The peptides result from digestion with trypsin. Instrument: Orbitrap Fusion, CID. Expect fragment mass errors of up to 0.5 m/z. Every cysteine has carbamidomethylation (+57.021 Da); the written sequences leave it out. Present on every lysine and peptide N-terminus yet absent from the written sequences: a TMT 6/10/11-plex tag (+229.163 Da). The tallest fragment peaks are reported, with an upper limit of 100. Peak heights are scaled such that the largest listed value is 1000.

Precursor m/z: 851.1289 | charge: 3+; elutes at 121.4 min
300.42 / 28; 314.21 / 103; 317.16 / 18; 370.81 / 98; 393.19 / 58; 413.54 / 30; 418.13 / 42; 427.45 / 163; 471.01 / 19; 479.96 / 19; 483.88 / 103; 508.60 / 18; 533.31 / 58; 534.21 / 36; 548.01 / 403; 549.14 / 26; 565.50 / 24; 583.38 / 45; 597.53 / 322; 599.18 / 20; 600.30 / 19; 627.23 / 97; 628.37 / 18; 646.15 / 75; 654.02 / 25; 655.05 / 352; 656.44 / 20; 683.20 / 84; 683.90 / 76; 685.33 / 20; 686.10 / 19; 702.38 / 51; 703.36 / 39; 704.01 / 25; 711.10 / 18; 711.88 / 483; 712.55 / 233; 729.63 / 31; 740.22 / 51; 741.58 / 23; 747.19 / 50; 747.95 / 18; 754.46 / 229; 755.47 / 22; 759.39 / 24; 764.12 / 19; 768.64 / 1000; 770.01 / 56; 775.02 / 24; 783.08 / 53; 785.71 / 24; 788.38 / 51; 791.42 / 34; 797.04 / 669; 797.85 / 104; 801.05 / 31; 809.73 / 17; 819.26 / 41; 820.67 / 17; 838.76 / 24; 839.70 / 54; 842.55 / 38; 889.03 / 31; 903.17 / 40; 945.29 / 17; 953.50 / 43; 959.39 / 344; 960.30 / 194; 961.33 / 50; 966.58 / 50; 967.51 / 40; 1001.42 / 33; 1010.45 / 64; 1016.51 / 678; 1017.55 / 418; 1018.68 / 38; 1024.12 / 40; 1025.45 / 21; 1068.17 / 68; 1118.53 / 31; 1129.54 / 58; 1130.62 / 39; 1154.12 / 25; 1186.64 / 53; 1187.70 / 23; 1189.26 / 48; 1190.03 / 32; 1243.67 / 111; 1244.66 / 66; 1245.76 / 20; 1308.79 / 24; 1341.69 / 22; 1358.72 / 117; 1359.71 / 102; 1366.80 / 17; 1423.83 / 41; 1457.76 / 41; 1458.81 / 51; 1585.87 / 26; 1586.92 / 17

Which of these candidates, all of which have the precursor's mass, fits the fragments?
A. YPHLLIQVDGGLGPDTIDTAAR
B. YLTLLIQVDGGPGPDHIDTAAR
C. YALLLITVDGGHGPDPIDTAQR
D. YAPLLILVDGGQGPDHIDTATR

A (YPHLLIQVDGGLGPDTIDTAAR).

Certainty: 0.99
Explained peaks: b3++ at 314.21, b4++ at 370.81, b1+ at 393.19, y4+ at 418.13, b5++ at 427.45, b6++ at 483.88, y5+ at 533.31, b7++ at 548.01, y11++ at 565.50, b8++ at 597.53, b3+ at 627.23, b3+ iso1 at 628.37, b9++ at 655.05, b10++ at 683.20, b11++ at 711.88, b12++ at 768.64, b13++ at 797.04, b15++ at 903.17, b16++ at 953.50, y9+ at 959.39, y9+ iso1 at 960.30, b6+ at 966.58, y10+ at 1016.51, y10+ iso1 at 1017.55, y11+ at 1129.54, y11+ iso1 at 1130.62, y12+ at 1186.64, y12+ iso1 at 1187.70, b21++ at 1189.26, y13+ at 1243.67, y13+ iso1 at 1244.66, b9+ at 1308.79, y14+ at 1358.72, y14+ iso1 at 1359.71, y15+ at 1457.76, y16+ at 1585.87, y16+ iso1 at 1586.92